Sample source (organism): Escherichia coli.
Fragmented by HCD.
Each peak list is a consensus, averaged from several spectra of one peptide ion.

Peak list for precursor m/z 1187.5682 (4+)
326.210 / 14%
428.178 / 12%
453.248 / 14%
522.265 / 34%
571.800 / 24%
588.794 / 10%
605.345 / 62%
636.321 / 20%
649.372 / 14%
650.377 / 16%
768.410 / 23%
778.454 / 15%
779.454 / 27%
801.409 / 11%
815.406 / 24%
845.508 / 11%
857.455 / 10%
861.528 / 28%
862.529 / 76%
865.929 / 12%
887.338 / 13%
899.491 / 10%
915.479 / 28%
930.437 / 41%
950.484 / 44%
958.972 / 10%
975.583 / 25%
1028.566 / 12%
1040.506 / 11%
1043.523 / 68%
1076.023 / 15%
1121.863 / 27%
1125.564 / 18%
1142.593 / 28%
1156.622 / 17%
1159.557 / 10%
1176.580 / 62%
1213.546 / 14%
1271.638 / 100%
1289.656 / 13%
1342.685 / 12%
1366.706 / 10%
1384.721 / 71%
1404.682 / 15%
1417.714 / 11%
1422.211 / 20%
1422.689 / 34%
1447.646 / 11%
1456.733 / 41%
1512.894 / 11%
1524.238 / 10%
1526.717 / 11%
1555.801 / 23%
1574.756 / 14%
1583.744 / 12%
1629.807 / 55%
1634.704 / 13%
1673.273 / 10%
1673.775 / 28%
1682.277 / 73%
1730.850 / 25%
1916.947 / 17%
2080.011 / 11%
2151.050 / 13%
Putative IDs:
1) GEWGKGSVELVEIPTNDETNDNIVAYWTPDQLPEPGKEMNFK (very likely)
Mods: none
Molecular formula: C211H316N52O71S
Explained intensity: 58%
Cleavages seen: 15 of 41
Protein match: Glucans biosynthesis protein G (mdoG, P33136)
Protein positions: 341-382
Ions assigned:
y8: 950.484
y10: 1176.580
y10 2+: 588.794
y11: 1289.656
y12: 1417.714
y14: 1629.807
y14 2+: 815.406
y15: 1730.850
y15 2+: 865.929
y16: 1916.947
y16 2+: 958.972
y17: 2080.011
y17 2+: 1040.506
y18: 2151.050
y18 2+: 1076.023
y19 2+: 1125.564
y29 2+: 1682.277
y29 3+: 1121.863
y30 3+: 1159.557
b9: 930.437
b10: 1043.523
b10 2+: 522.265
b11: 1142.593
b11 2+: 571.800
b12: 1271.638
b12 2+: 636.321
b13: 1384.721
y29-H2O 2+: 1673.273
y29-NH3 2+: 1673.775
b13-H2O: 1366.706
internal-PTND: 428.178